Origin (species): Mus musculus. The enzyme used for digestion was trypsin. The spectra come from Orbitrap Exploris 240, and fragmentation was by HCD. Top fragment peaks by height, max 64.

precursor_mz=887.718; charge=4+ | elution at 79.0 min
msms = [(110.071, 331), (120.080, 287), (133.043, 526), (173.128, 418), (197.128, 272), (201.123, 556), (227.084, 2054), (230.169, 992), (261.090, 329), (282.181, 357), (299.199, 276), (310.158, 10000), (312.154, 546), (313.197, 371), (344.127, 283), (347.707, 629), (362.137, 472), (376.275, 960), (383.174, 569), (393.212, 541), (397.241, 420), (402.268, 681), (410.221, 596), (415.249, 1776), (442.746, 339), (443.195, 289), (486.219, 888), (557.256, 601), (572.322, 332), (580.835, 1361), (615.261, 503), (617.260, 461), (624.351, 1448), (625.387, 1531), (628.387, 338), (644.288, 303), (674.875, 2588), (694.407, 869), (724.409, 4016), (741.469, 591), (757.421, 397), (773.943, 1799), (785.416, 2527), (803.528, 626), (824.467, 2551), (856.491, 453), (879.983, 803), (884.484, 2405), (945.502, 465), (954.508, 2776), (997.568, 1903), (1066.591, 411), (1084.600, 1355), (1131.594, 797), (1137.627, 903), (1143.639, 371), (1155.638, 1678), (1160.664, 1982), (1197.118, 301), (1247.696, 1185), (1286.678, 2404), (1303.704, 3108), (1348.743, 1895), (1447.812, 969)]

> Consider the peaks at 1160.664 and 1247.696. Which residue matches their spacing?
Here the gap is 87.032, a match for serine (S) with its residue mass of 87.032.

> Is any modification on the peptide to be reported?
Yes. To be listed: a TMT 6/10/11-plex tag on the N-terminus, carbamidomethylation on C5, biotinylation on K11 and a TMT 6/10/11-plex tag on K26.

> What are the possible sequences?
{"[+229.1629]-GQPLC[+57.0215]VLSAMK[+226.0776]METVVTSPMEGTIRK[+229.1629]": 0.90}

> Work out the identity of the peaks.
| m/z | ion |
|---|---|
| 133.043 | immonium C(cam) |
| 173.128 | int(LS-28) |
| 201.123 | int(LS) |
| 230.169 | cleaved tag |
| 261.090 | int(ME) |
| 344.127 | int(MET-18) |
| 362.137 | int(MET) |
| 376.275 | y1 |
| 397.241 | b2-18 |
| 402.268 | y5^2 |
| 415.249 | b2 |
| 486.219 | int(MK[+226.0776]) |
| 557.256 | int(AMK[+226.0776]) |
| 572.322 | y8-17^2 |
| 580.835 | y8^2 |
| 615.261 | int(K[+226.0776]ME) |
| 617.260 | int(MK[+226.0776]M) |
| 624.351 | y9^2 |
| 625.387 | b4 |
| 644.288 | int(SAMK[+226.0776]) |
| 674.875 | y10^2 |
| 724.409 | y11^2 |
| 757.421 | a5 |
| 773.943 | y12^2 |
| 785.416 | b5 |
| 803.528 | y5 |
| 824.467 | y13^2 |
| 856.491 | a6 |
| 879.983 | y14-18^2 |
| 884.484 | b6 |
| 945.502 | y15-18^2 |
| 954.508 | y15^2 |
| 997.568 | b7 |
| 1066.591 | b8-18 |
| 1084.600 | b8 |
| 1131.594 | y16^2 |
| 1137.627 | b9-18 |
| 1143.639 | y8-17 |
| 1155.638 | b9 |
| 1160.664 | y8 |
| 1197.118 | y17^2 |
| 1247.696 | y9 |
| 1286.678 | b10 |
| 1348.743 | y10 |
| 1447.812 | y11 |

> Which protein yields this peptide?
Pyruvate carboxylase, mitochondrial (Pc, Q05920), residues 1134 to 1159; the same sequence is also encoded elsewhere (other genes: 1).

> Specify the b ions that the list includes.
b2, b4, b5, b6, b7, b8, b9 and b10.

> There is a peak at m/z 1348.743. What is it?
m/z 1348.743 is due to y10, that is, the last 10 residues (TSPMEGTIRK), charge 1+.